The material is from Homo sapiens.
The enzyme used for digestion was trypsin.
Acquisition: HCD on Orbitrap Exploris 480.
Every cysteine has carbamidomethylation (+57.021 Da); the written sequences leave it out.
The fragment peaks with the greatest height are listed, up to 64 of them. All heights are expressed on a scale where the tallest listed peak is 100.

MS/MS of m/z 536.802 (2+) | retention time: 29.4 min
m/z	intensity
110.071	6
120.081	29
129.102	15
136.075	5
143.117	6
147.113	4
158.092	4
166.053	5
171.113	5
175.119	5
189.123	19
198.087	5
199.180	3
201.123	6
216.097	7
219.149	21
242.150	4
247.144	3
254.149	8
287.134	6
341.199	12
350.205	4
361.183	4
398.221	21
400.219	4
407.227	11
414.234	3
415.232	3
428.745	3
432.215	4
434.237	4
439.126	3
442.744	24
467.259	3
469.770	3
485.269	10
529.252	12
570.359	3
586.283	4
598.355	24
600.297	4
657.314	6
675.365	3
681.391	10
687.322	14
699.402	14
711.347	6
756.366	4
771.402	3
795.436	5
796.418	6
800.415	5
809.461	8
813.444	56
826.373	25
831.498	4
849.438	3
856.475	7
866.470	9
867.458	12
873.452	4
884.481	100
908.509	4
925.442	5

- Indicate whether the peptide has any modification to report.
  Nope.

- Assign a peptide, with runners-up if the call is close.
  KVADALTNAVA, very strong

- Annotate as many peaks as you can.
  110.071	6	?
120.081	29	?
129.102	15	?
136.075	5	?
143.117	6	?
147.113	4	?
158.092	4	?
166.053	5	?
171.113	5	y2-18
175.119	5	?
189.123	19	y2
198.087	5	internal TN-18
199.180	3	?
201.123	6	?
216.097	7	internal TN
219.149	21	?
242.150	4	y3-18
247.144	3	?
254.149	8	?
287.134	6	internal TNA
341.199	12	b7-18(2+)
350.205	4	b7(2+)
361.183	4	?
398.221	21	b8-18(2+)
400.219	4	internal ALTN
407.227	11	b8(2+)
414.234	3	b4
415.232	3	?
428.745	3	?
432.215	4	?
434.237	4	?
439.126	3	?
442.744	24	b9(2+)
467.259	3	b5-18
469.770	3	?
485.269	10	b5
529.252	12	?
570.359	3	a6
586.283	4	?
598.355	24	b6
600.297	4	?
657.314	6	?
675.365	3	?
681.391	10	b7-18
687.322	14	?
699.402	14	b7
711.347	6	?
756.366	4	?
771.402	3	?
795.436	5	b8-18
796.418	6	b8-17
800.415	5	?
809.461	8	?
813.444	56	b8
826.373	25	?
831.498	4	?
849.438	3	?
856.475	7	?
866.470	9	b9-18
867.458	12	b9-17
873.452	4	?
884.481	100	b9
908.509	4	?
925.442	5	?

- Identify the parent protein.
  Hemoglobin subunit alpha (HBA1, P69905), residues 62 to 72.

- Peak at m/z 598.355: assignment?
  The ion b6 gives the peak at m/z 598.355; it corresponds to the first 6 residues (KVADAL), charge 1+.

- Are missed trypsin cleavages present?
  1, namely after K1.